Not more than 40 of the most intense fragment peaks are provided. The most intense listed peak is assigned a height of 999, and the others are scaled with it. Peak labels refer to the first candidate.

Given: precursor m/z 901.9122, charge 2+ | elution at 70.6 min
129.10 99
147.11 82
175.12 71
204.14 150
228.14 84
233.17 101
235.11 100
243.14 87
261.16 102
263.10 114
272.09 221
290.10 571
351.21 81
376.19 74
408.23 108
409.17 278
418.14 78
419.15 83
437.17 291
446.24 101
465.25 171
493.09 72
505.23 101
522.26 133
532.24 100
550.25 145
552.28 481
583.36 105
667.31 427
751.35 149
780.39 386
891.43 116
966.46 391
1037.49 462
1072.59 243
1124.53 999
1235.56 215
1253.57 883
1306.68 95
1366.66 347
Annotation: y1 (147.11), y2 (204.14), y3 (351.21), y4 (408.23), y5 (465.25), y6 (552.28), y7 (667.31), y8 (780.39), y9 (966.46), y10 (1037.49), y11 (1124.53), y12 (1253.57), y13 (1366.66), b3 (290.10), b4 (437.17), b5 (550.25), y1-H2O (129.10), y12-H2O (1235.56), b3-H2O (272.09), b4-H2O (419.15), b5-H2O (532.24), a4 (409.17), a5 (522.26), internal-FL-CO (233.17), internal-DF-CO (235.11), internal-LE (243.14), internal-FL (261.16), internal-DF (263.10), internal-DFL (376.19), internal-DFLE (505.23)
Peptide call: SSDFLESAE[Carbamidomethyl]LDSGGFGK
Conf.: 90%
Runners-up: none
Mods: carbamidomethylation on E9; Chemical formula: C77H115N19O31; Theoretical neutral mass: 1801.8006 Da; Error: +5.1 ppm; Bond coverage: 14 of 16; Taxon: Homo sapiens

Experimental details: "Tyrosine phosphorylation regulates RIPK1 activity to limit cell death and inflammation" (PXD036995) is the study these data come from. Sample origin: Homo sapiens. Sample details: strain: HEK293T; material: cells; genotype: overexpression of Flag-tagged human RIPK1; treatment: anti-Flag pull-down of Flag-RIPK1; extract: anti-Flag immunoprecipitate, in-gel tryptic digest. Proteolytic enzyme: trypsin. The fragmentation method was HCD, and the measurements were made on Orbitrap Fusion.